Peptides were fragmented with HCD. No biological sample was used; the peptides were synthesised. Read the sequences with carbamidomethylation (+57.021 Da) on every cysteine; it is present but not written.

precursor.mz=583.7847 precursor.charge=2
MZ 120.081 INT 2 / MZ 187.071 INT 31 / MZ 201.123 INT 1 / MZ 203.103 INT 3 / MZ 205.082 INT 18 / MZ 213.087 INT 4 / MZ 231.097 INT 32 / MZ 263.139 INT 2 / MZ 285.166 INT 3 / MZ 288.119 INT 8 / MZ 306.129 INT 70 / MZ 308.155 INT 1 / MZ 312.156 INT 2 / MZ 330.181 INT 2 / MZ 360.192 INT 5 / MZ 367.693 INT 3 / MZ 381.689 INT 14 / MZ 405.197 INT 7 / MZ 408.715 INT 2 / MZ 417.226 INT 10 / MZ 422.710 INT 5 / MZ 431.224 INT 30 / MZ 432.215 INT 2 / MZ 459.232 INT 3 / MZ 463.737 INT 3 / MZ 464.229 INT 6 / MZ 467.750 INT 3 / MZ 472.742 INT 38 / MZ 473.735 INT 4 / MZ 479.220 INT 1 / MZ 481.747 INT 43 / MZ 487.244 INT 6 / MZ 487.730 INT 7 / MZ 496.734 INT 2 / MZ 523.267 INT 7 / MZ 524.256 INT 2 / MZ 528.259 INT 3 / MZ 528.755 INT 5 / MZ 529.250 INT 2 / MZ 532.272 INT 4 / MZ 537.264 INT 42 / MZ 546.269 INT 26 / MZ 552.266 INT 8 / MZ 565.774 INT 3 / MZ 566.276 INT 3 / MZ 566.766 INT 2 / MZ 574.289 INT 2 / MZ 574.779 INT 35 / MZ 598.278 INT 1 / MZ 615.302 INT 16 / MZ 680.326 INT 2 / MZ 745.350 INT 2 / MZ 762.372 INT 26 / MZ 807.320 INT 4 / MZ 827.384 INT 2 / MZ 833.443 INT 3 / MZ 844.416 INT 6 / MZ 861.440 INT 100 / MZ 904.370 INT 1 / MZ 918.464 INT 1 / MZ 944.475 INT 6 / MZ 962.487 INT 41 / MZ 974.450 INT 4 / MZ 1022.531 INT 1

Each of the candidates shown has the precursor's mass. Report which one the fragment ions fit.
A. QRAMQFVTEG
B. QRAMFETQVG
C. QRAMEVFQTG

QRAMQFVTEG, listed as A. Matching the b and y ions to the spectrum gives 16 for A, 5 for B and 4 for C.

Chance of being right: 99%
Interpreted peaks: 120.081 -> immonium F, 187.071 -> y2-H2O, 201.123 -> internal VT, 203.103 -> internal TE-CO, 205.082 -> y2, 213.087 -> internal TE-H2O, 231.097 -> internal TE, 285.166 -> b2, 288.119 -> y3-H2O, 306.129 -> y3, 308.155 -> b5 2+, 381.689 -> b6 2+, 405.197 -> y4, 422.710 -> b7-NH3 2+, 431.224 -> b7 2+, 472.742 -> b8-H2O 2+, 481.747 -> b8 2+, 487.244 -> b4, 537.264 -> b9-H2O 2+, 546.269 -> b9 2+, 552.266 -> y5, 574.779 -> prec-H2O 2+, 598.278 -> b5-NH3, 615.302 -> b5, 680.326 -> y6, 745.350 -> b6-NH3, 762.372 -> b6, 833.443 -> a7, 844.416 -> b7-NH3, 861.440 -> b7, 944.475 -> b8-H2O, 962.487 -> b8